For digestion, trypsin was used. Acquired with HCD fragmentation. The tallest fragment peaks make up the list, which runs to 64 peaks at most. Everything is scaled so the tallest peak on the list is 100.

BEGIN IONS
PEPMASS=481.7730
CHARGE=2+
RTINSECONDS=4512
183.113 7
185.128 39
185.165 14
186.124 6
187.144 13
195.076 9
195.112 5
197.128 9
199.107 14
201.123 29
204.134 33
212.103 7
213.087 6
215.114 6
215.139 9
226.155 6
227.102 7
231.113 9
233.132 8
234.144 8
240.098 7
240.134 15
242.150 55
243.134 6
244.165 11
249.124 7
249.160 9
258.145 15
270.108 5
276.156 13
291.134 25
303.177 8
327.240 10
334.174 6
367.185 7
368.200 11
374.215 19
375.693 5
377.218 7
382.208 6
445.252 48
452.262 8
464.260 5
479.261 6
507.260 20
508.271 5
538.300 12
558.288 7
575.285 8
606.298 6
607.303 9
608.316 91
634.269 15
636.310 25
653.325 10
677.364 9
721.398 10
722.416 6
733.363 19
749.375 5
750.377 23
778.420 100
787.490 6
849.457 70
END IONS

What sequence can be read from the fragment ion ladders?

For precursor m/z 481.7730 and charge 2+: neutral mass 961.531 Da.

y series, read from the C-terminus, starting from water plus a proton (19.018):
y ion 303.177: +284.159 = maybe Q + R; order not shown
y ion 374.215: +71.038 = A
y ion 445.252: +71.037 = A
y ion 608.316: +163.064 = Y
y ion 721.398: +113.082 = L/I
y ion 778.420: +57.022 = G
y ion 849.457: +71.037 = A
MH+ minus the last y ion: 113.08 = L/I

Beginning at a proton (1.007), read the b ions from the N-terminus:
b2 185.128: +184.121 = maybe A + L/I; order not shown
b3 242.150: +57.022 = G

These singly charged ions give only part of the sequence: LAGLYAA[284.159]. Mass does not tell L from I, so L stands for either.

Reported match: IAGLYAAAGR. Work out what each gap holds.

284.159 = AGR (calculated 284.160)
Total: 961.535 Da calculated, 961.531 Da from the precursor.

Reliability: 0.99
Fragment annotation:
| m/z | ion |
|---|---|
| 185.128 | b2 |
| 215.114 | y2-17 |
| 242.150 | b3 |
| 303.177 | y3 |
| 334.174 | GLY internal |
| 374.215 | y4 |
| 445.252 | y5 |
| 608.316 | y6 |
| 721.398 | y7 |
| 778.420 | y8 |
| 849.457 | y9 |